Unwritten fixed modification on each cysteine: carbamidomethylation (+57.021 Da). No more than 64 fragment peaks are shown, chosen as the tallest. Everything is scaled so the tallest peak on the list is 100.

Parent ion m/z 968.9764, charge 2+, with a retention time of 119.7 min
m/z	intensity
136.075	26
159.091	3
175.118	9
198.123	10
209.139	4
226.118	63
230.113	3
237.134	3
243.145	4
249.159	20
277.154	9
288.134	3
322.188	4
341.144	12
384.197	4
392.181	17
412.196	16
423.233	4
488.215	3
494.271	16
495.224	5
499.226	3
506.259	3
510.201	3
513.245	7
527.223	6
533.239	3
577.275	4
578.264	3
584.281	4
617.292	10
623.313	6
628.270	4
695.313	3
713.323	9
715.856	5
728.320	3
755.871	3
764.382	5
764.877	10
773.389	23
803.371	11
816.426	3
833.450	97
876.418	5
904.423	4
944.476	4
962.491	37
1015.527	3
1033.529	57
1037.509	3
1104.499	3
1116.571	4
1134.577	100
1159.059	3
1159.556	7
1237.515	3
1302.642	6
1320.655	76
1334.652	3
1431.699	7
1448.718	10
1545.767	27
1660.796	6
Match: YLDPQWTAEPLEATFR [99%]
Modified residues: none
Monoisotopic mass: 1935.9367 Da
Mass error: +0.8 ppm
Explained intensity: 91%
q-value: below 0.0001
Source protein: Pyochelin synthetase PchF (pchF, Q9HWG4)
Protein positions: 220-235
Taxon: Pseudomonas aeruginosa
Order taken from the database: Y1-L2, P10-L11
Fragment annotation:
Y immonium	136.075
W immonium	159.091
y1	175.118
internal-PQ-CO	198.123
internal-PQ	226.118
a2	249.159
b2	277.154
internal-WT	288.134
y2	322.188
internal-DPQ	341.144
b3	392.181
internal-PQW	412.196
y3	423.233
internal-WTAE	488.215
y4	494.271
internal-PQWT	513.245
internal-DPQW	527.223
internal-PQWTA	584.281
b5	617.292
y5	623.313
internal-PQWTAE	713.323
y12-H2O++	715.856
y13-H2O++	764.382
y13-NH3++	764.877
y13++	773.389
b6	803.371
y7-NH3	816.426
y7	833.450
a7	876.418
b7	904.423
y8-H2O	944.476
y8	962.491
y9-H2O	1015.527
y9	1033.529
b9	1104.499
y10-H2O	1116.571
y10	1134.577
y11-H2O	1302.642
y11	1320.655
y12-NH3	1431.699
y12	1448.718
y13	1545.767
y14	1660.796

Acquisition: Sample: Pseudomonas aeruginosa PAO1. Enzyme: trypsin. The spectra were recorded on Q Exactive.